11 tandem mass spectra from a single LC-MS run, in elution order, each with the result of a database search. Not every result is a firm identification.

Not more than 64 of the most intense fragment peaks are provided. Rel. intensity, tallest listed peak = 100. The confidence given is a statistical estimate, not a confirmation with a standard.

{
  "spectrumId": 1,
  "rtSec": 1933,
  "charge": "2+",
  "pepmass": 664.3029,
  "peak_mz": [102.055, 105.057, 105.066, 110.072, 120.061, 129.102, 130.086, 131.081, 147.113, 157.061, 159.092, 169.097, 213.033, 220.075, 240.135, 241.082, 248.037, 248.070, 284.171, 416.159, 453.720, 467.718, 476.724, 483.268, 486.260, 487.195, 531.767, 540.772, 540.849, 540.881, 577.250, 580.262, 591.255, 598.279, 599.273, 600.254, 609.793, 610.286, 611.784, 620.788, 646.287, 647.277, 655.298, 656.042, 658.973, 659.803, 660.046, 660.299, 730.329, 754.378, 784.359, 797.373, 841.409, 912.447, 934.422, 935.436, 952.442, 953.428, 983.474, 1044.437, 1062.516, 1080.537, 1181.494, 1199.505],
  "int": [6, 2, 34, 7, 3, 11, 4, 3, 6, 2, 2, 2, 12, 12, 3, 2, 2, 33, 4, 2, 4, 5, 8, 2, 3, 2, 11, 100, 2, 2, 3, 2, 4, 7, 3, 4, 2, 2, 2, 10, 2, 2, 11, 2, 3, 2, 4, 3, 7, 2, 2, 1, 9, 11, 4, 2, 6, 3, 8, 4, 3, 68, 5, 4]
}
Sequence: SC[+57.0215]PAASRPGC[+57.0215]HK (secure, 99%)
Mods: carbamidomethylation on C2 and carbamidomethylation on C10
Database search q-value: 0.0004
Precursor neutral mass: 1326.591 Da
Stretches of unproven order: P3-A4, P8-C10
Fragment annotation: 110.07 imm. H, 129.10 y1-H2O, 130.09 y1-NH3, 147.11 y1, 169.10 PA internal, 220.08 a2, 240.14 PAA internal, 248.07 b2, 284.17 y2, 416.16 b4, 483.27 PAASR internal, 487.20 b5, 531.77 y10-H2O++, 540.77 y10++, 591.26 b11++, 598.28 y5, 611.78 y11-H2O++, 620.79 y11++, 655.30 prec-H2O++, 730.33 b7, 754.38 y6, 841.41 y7, 912.45 y8, 1044.44 b10, 1080.54 y10, 1181.49 b11

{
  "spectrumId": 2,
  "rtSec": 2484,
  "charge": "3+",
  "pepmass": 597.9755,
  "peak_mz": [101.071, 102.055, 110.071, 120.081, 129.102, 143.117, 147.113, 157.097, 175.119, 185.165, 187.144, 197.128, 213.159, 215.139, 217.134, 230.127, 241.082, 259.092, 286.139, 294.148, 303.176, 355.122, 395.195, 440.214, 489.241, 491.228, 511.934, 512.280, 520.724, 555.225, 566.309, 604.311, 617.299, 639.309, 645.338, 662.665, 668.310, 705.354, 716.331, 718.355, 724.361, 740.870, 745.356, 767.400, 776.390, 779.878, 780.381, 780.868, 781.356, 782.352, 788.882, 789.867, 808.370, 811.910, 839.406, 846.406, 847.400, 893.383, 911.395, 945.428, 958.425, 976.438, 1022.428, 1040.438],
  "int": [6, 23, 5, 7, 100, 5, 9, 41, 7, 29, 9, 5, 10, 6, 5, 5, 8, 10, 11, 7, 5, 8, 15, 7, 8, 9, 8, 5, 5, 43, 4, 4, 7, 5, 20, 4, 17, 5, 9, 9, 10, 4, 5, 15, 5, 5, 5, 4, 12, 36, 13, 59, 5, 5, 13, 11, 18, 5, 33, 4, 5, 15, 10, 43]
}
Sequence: LTEGLGFKHDQESTTK picked at isotope +1 (probable, 90%)
Mods: none
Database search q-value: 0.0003
Precursor neutral mass: 1790.905 Da (M+1 peak)
Stretches of unproven order: G4-L5, G6-K8, D10-T15
Fragment annotation: 101.07 imm. Q, 102.06 imm. E, 110.07 imm. H, 120.08 imm. F, 129.10 y1-H2O, 147.11 y1, 187.14 a2, 197.13 b2-H2O, 215.14 b2, 639.31 y11++, 724.36 y13++, 779.88 y14-H2O++, 780.38 y14-H2O++ iso1, 788.88 y14++, 808.37 y7, 839.41 y15++, 945.43 y8

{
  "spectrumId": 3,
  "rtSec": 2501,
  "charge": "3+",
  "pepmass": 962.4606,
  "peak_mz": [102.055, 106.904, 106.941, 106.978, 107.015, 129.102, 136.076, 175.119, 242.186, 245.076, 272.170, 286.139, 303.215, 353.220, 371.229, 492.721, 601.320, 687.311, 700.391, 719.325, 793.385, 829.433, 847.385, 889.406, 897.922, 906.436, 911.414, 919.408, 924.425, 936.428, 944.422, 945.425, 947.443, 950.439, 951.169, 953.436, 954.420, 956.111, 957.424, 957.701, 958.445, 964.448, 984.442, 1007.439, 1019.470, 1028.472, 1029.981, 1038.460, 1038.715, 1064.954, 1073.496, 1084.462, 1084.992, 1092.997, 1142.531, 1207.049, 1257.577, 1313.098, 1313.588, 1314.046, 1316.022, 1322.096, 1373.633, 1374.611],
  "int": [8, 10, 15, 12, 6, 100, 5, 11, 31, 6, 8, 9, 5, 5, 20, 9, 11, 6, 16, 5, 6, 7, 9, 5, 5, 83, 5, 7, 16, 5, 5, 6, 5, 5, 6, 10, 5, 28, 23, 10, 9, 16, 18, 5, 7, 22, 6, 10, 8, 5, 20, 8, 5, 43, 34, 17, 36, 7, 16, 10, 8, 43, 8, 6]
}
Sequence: LKETEVEEDPELVTC[+57.0215]KHQC[+57.0215]QQQR picked at isotope +1 (secure, 99%)
Mods: carbamidomethylation on C15 and carbamidomethylation on C19
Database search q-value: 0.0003
Precursor neutral mass: 2884.360 Da (M+1 peak)
Stretches of unproven order: E8-D9, P10-E11, L12-V13, T14-K16, C19-Q22
Fragment annotation: 102.06 imm. E, 175.12 y1, 242.19 b2, 245.08 ED internal, 353.22 b3-H2O, 371.23 b3, 492.72 y7++, 601.32 b5, 687.31 y10++, 700.39 b6, 719.33 y5, 793.39 y12++, 829.43 b7, 847.39 y6, 897.92 y14-NH3++, 906.44 y14++, 924.43 y22+++, 956.11 prec-H2O+++, 984.44 y7, 1019.47 y16-H2O++, 1028.47 y16++, 1073.50 b9, 1093.00 y17++, 1142.53 y18++, 1207.05 y19++, 1257.58 y20++, 1313.10 y21-H2O++, 1313.59 y21-NH3++, 1322.10 y21++, 1373.63 y10

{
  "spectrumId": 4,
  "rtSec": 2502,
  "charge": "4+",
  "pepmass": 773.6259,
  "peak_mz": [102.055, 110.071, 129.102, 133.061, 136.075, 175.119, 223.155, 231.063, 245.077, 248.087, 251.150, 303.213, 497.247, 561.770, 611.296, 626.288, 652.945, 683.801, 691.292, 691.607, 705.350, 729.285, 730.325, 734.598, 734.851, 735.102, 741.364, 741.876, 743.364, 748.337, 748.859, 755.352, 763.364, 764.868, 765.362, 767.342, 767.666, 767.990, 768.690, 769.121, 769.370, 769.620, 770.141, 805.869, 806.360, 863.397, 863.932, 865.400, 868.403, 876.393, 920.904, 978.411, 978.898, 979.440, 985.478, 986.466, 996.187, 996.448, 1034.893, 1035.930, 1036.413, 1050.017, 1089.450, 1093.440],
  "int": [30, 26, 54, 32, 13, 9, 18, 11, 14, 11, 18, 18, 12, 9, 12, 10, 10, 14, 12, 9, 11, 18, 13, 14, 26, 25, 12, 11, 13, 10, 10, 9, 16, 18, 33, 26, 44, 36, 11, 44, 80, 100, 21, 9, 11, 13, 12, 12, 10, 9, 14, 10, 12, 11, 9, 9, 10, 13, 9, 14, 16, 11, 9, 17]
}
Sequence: ERQQHGEKEEDEGEQPRPFP[+15.9949]FPRPR (outside chance, 5%) / ERQQHGEKEEDEGEQPRPFPFP[+15.9949]RPR (outside chance, 5%) / ERQQHGEKEEDEGEQPRPFPFPRP[+15.9949]R (outside chance, 5%) / ERQQHGEKEEDEGEQP[+15.9949]RPFPFPRPR (outside chance, 5%) / other (favoured, 80%)
Precursor neutral mass: 3090.474 Da
Fragment annotation (top candidate): 102.06 a1, 110.07 imm. H, 175.12 y1, 497.25 b8++, 561.77 b9++, 626.29 b10++, 683.80 b11++, 741.36 y24++++, 748.34 b12++, 769.12 prec-H2O++++, 769.37 prec-NH3++++, 769.62 prec-NH3++++ iso1, 865.40 b7, 985.48 y16++, 1050.02 y17++

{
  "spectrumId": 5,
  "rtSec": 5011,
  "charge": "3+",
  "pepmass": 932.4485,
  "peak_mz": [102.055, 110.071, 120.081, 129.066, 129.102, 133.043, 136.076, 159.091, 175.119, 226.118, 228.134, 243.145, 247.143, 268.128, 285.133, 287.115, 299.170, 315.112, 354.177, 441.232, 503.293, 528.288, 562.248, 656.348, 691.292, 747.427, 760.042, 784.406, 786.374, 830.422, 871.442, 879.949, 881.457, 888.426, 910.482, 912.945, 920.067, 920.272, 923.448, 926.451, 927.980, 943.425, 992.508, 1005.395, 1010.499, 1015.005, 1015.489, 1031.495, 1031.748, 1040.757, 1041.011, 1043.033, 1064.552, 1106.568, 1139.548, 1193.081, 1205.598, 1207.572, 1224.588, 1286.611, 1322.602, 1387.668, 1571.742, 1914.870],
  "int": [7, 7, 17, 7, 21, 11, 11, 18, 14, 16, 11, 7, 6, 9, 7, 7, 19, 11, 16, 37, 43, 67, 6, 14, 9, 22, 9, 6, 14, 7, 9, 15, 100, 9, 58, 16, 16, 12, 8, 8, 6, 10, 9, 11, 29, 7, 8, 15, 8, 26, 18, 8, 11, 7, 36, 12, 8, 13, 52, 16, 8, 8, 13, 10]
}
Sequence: KGIFGMIYPGC[+57.0215]PSTFEEPQQPQQR (secure, 99%)
Mods: carbamidomethylation on C11
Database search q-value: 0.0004
Precursor neutral mass: 2794.324 Da
Stretches of unproven order: K1-G5, M6-I7, P9-G10, P12-S13, P21-Q23
Fragment annotation: 102.06 imm. E, 120.08 imm. F, 133.04 imm. C(cam), 136.08 imm. Y, 175.12 y1, 226.12 PQ internal, 243.15 b5-H2O++, 315.11 PGC[+57.0215] internal, 354.18 PQQ internal, 441.23 y7++, 503.29 b5, 528.29 y4, 562.25 PSTFE internal, 656.35 y5, 691.29 PSTFEE internal, 747.43 b7, 784.41 y6, 786.37 y13++, 881.46 y7, 910.48 b8, 943.43 y16++, 1010.50 y8, 1064.55 b10, 1139.55 y9, 1207.57 b11-NH3, 1224.59 b11, 1286.61 y10, 1387.67 y11, 1571.74 y13, 1914.87 b17

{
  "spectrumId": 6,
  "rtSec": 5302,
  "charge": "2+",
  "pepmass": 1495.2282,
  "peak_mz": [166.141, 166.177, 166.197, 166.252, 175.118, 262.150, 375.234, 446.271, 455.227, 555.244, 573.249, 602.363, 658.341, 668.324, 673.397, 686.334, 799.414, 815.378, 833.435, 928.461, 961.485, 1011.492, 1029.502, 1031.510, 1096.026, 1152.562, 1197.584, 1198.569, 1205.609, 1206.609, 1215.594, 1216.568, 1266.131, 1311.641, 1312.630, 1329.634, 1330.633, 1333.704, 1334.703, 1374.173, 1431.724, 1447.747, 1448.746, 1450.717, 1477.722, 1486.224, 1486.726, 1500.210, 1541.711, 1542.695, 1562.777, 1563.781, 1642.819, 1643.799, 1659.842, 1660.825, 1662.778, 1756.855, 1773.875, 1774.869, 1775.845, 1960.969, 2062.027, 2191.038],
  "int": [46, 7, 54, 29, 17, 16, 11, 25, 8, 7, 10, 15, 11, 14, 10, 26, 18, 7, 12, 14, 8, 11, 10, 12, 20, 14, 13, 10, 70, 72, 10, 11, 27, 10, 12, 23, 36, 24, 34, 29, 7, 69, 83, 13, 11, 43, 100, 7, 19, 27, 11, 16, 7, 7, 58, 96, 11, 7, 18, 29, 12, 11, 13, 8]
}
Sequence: IESEGGLIETWNPN[+0.9840]N[+0.9840]KPFQC[+57.0215]AGVALSR (uncertain, 45%) / IESEGGLIETWN[+0.9840]PN[+0.9840]NKPFQC[+57.0215]AGVALSR (outside chance, 30%) / IESEGGLIETWNPN[+0.9840]NKPFQC[+57.0215]AGVALSR picked at isotope +1 (outside chance, 5%) / other (outside chance, 20%)
Precursor neutral mass: 2988.442 Da
Fragment annotation (top candidate): 175.12 y1, 262.15 y2, 375.23 y3, 446.27 y4, 555.24 b6-H2O, 573.25 b6, 602.36 y6, 658.34 a7, 668.32 b7-H2O, 673.40 y7, 686.33 b7, 799.41 b8, 833.44 y8, 928.46 b9, 961.49 y9, 1011.49 b10-H2O, 1029.50 b10, 1031.51 y18++, 1096.03 y19++, 1152.56 y20++, 1197.58 b11-H2O, 1205.61 y11, 1206.61 y11 iso1, 1215.59 b11, 1266.13 y23++, 1311.64 b12-H2O, 1312.63 b12-NH3, 1329.63 b12, 1330.63 y24++, 1333.70 y12, 1334.70 y12 iso1, 1374.17 y25++, 1431.72 y13-NH3, 1448.75 y13, 1486.22 prec-H2O++, 1486.73 prec-NH3++, 1541.71 b14, 1563.78 y14, 1642.82 y15-H2O, 1643.80 y15-NH3, 1660.83 y15, 1756.86 y16-H2O, 1774.87 y16, 1960.97 y17, 2191.04 y19

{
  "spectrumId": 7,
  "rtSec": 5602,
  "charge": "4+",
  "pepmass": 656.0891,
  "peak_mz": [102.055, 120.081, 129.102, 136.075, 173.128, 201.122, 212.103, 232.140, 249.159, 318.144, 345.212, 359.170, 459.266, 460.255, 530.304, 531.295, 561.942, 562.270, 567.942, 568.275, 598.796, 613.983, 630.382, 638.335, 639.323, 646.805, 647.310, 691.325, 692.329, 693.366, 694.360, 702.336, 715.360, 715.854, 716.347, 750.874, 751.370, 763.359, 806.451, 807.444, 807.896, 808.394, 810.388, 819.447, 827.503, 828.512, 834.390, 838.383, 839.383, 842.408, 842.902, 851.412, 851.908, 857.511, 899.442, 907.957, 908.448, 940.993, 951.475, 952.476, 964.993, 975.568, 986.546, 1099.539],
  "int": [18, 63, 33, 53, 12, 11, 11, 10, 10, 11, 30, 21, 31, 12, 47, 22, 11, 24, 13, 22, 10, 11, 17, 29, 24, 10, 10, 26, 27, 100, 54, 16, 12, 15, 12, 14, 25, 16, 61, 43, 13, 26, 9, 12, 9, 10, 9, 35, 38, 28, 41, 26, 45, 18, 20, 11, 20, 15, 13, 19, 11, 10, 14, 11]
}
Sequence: KN[+0.9840]AMFVPHYNLNANSIIYALNGR (outside chance, 30%) / KNAMFVPHYN[+0.9840]LNANSIIYALNGR (outside chance, 20%) / KNAMFVPHYNLNAN[+0.9840]SIIYALNGR (outside chance, 15%) / KNAMFVPHYNLN[+0.9840]ANSIIYALNGR (outside chance, 15%) / other (outside chance, 20%)
Precursor neutral mass: 2620.327 Da
Fragment annotation (top candidate): 120.08 imm. F, 136.08 imm. Y, 173.13 SI-CO internal, 201.12 SI internal, 232.14 y2, 459.27 y4, 530.30 y5, 568.28 b15+++, 693.37 y6, 715.85 b12++, 751.37 b13++, 806.45 y7, 808.39 b14++, 842.90 b15-H2O++, 851.91 b15++, 899.44 b16-H2O++, 907.96 y16-H2O++, 908.45 b16++, 964.99 b17++

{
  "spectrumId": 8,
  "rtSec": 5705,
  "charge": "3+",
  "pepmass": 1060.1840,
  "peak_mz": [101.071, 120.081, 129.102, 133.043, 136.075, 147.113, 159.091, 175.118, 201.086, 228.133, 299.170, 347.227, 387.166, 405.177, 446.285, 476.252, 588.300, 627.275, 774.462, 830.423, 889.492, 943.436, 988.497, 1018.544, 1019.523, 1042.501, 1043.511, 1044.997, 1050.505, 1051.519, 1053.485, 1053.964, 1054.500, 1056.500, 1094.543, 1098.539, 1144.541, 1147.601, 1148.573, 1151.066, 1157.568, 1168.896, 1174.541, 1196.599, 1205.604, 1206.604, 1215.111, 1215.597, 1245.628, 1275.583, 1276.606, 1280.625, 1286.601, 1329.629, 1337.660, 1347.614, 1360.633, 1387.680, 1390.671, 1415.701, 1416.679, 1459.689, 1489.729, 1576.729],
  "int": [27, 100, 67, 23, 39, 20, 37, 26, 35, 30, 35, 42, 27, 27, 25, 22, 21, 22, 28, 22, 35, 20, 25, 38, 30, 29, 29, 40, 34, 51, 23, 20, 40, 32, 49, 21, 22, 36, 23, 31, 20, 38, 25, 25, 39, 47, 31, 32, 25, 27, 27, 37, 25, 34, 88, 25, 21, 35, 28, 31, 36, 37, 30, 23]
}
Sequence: EAFGVNMQIVRNLQ[+0.9840]GENEEEDSGAIVTVK picked at isotope +1 (probable, 85%) / other (outside chance, 15%)
Mods: deamidation on Q14
Precursor neutral mass: 3177.530 Da (M+1 peak)
Stretches of unproven order: E1-A2, N12-Q14, G15-E16, S22-V26, T27-V28
Fragment annotation: 101.07 imm. Q, 120.08 imm. F, 129.10 y1-H2O, 147.11 y1, 201.09 b2, 228.13 NL internal, 347.23 y3, 387.17 b4-H2O, 405.18 b4, 774.46 y8, 889.49 y9, 1018.54 y10, 1045.00 y19++, 1094.54 y20++, 1147.60 y11, 1151.07 y21++, 1206.60 y22-NH3++, 1215.11 y22++, 1245.63 b11, 1276.61 y12, 1280.63 y23++, 1337.66 y24++, 1390.67 y13, 1415.70 y26++, 1576.73 y15

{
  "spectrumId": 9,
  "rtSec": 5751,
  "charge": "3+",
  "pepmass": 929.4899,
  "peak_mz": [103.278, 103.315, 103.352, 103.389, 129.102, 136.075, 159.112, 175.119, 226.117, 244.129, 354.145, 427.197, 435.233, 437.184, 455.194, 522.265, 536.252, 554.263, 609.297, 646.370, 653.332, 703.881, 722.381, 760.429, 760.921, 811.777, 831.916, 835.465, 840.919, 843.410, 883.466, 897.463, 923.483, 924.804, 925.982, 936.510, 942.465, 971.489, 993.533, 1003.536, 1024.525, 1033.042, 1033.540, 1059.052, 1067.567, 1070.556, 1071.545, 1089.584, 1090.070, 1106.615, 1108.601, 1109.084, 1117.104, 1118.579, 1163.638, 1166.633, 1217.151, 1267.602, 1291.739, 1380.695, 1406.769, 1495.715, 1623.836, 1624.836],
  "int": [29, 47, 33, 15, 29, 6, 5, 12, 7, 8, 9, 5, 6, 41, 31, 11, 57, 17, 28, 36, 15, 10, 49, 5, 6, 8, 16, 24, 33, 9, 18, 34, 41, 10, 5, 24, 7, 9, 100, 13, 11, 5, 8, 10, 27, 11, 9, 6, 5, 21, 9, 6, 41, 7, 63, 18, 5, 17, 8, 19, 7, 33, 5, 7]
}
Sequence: C[+39.9949]PLTVVQSRNELDKGIGTIISSPYR (favoured, 70%) / other (outside chance, 30%)
Precursor neutral mass: 2785.448 Da
Fragment annotation: 136.08 imm. Y, 175.12 y1, 244.13 DK internal, 354.15 b3, 427.20 a4, 435.23 y3, 437.18 b4-H2O, 455.19 b4, 522.27 y4, 536.25 b5-H2O, 554.26 b5, 609.30 y5, 646.37 y12++, 653.33 b6, 703.88 y13++, 722.38 y6, 760.43 y14++, 811.78 y22+++, 831.92 b15-H2O++, 835.47 y7, 840.92 b15++, 897.46 b16++, 923.48 prec-H2O+++, 925.98 b17++, 936.51 y8, 993.53 y9, 1003.54 y18++, 1024.53 b9, 1033.04 b19++, 1033.54 b19++ iso1, 1059.05 y19-NH3++, 1067.57 y19++, 1089.58 b20++, 1106.62 y10, 1117.10 y20++, 1163.64 y11, 1166.63 y21++, 1217.15 y22++, 1267.60 b11, 1291.74 y12, 1380.70 b12, 1406.77 y13, 1495.72 b13, 1623.84 b14, 1624.84 b14 iso1

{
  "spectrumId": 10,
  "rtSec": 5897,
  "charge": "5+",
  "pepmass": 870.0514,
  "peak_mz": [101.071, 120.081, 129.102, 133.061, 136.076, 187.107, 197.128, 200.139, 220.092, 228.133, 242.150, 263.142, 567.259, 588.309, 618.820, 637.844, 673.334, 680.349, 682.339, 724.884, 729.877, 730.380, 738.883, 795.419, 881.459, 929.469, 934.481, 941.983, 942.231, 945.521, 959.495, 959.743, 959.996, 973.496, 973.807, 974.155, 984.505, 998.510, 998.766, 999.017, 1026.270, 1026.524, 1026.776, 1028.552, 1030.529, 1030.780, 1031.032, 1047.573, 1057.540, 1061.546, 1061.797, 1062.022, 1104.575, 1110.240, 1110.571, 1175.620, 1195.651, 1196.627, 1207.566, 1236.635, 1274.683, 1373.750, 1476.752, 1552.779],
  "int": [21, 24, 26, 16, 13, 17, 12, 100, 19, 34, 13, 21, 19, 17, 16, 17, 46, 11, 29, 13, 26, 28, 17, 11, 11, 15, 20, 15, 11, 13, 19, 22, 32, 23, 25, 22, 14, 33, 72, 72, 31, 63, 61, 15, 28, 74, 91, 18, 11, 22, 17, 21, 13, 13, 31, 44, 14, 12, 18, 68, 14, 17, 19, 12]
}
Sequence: ISSDLKPGMVFVVPPGHPFVTIASNKEN[+0.9840]LLM[+15.9949]IC[+57.0215]FEVNAR picked at isotope +2 (outside chance, 25%) / ISSDLKPGMVFVVPPGHPFVTIASN[+0.9840]KENLLM[+15.9949]IC[+57.0215]FEVNAR picked at isotope +2 (outside chance, 20%) / ISSDLKPGMVFVVPPGHPFVTIASNKENLLM[+15.9949]IC[+57.0215]FEVNAR picked at isotope +3 (outside chance, 10%) / other (uncertain, 45%)
Precursor neutral mass: 4345.221 Da (M+2 peak)
Fragment annotation (top candidate): 120.08 imm. F, 588.31 y5, 637.84 b12++, 929.47 b9, 1028.55 b10, 1175.62 b11, 1195.65 b23++, 1274.68 b12, 1373.75 b13

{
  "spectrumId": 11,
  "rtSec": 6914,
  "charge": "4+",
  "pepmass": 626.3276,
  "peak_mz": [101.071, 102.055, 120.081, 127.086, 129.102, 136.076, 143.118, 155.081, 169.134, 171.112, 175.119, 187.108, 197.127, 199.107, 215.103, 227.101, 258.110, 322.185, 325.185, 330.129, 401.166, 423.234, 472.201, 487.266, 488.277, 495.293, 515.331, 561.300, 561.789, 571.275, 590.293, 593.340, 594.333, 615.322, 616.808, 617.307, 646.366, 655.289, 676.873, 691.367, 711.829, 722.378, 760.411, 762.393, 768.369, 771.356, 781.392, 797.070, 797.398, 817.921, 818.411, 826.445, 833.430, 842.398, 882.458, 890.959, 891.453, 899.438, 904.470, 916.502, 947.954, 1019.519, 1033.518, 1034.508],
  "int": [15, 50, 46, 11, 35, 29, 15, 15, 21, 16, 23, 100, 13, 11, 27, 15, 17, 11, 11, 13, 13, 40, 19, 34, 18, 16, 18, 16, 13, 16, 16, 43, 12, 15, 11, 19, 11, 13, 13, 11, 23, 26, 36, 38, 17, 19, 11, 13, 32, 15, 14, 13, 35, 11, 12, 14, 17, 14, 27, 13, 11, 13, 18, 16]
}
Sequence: LGPVQLPYTLLYPSSEEGLTFR, carrying a sodium ion in place of a proton (+21.982 Da) at an undetermined site (uncertain, 40%) / other (uncertain, 60%)
Precursor neutral mass: 2501.281 Da
Fragment annotation: 101.07 imm. Q, 102.06 imm. E, 120.08 imm. F, 136.08 imm. Y, 143.12 a2, 171.11 b2, 175.12 y1, 322.19 y2, 325.19 PVQ internal, 423.23 y3, 472.20 y8-NH3++, 495.29 b5, 593.34 y5, 722.38 y6, 899.44 y15++, 947.95 y16++

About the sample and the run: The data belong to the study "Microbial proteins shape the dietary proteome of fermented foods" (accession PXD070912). Conditions of this sample: material: tempeh; extract: SDS lysate, S-Trap tryptic peptides. Cleaved with trypsin. The peptide ions were fragmented by HCD; the mass spectrometer was Orbitrap Exploris 480.